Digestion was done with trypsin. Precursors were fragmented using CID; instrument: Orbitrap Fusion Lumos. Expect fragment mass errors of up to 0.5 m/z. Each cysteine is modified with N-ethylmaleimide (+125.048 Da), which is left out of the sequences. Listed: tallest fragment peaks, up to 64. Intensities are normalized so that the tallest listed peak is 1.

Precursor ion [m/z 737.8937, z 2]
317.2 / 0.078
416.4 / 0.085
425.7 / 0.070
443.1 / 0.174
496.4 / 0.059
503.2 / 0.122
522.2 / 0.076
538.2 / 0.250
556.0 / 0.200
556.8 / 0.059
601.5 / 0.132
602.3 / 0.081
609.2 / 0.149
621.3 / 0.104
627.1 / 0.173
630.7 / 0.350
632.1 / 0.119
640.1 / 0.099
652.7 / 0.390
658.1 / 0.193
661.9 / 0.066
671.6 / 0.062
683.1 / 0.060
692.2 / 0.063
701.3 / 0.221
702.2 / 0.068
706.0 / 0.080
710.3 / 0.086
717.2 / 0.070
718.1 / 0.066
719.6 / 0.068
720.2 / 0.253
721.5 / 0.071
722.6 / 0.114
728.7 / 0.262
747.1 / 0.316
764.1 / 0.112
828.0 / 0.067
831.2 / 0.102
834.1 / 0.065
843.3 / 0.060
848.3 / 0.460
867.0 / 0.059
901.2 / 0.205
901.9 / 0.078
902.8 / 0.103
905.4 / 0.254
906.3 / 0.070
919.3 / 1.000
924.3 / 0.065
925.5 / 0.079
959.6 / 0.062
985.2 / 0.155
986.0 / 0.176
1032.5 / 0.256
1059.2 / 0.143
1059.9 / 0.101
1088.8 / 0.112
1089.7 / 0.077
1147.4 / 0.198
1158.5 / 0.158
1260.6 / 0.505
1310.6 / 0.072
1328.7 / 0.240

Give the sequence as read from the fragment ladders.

Precursor m/z 737.8937 at 2+ works out to 1473.773 Da neutral mass.

y ladder, read from the C-terminal end, beginning with water plus a proton (19.018):
y? 317.2: +298.2 = a gap, not read here
y? 503.2: +186.0 = W
y? 632.1: +128.9 = E
y? 747.1: +115.0 = D
y? 848.3: +101.2 = T
y? 919.3: +71.0 = A
y? 1032.5: +113.2 = L/I
y? 1147.4: +114.9 = D
y? 1260.6: +113.2 = L/I
From the final y ion to the whole peptide (MH+): 214.2 = a gap consistent with D + V, or L/I + T

Start at 1.007 (a proton) and follow the b series from the N-terminus:
b? 443.1: +442.1 = a gap, not read here
b? 627.1: +184.0 = a gap consistent with A + L/I, or P + S
b? 843.3: +216.2 = a gap consistent with D + T, or E + S
b? 1158.5: +315.2 = a gap consistent with C(+125.05) + S, or E + W
b? 1328.7: +170.2 = a gap consistent with A + V, or G + L/I
From the final b ion to the full peptide (MH+, water subtracted): 128.1 = K/Q

Together the steps give <214.2>LDLATDEW<170.2>(K/Q), with each open stretch written as its mass. Read L as L or I.

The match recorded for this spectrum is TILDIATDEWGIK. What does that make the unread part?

The gap of 214.2 is TI, calculated 214.132.
The gap of 170.2 is GI, calculated 170.106.
Total: 1473.772 Da calculated, 1473.773 Da from the precursor.

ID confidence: confident
Annotated peaks:
ion	m/z
y3 +GIK	317.2
y4 +W	503.2
y5 +E	632.1
y6 +D	747.1
y7 +T	848.3
y8 +A	919.3
y9 +I	1032.5
y10 +D	1147.4
y11 +L	1260.6
y11^2	630.7
b4	443.1
b6 +IA	627.1
b8 +TD	843.3
b10 +EW	1158.5
b12 +GI	1328.7
y7-NH3	831.2
b5-H2O	538.2
b6-H2O	609.2
b7-H2O	710.3
b12-H2O	1310.6
precursor-H2O^2	728.7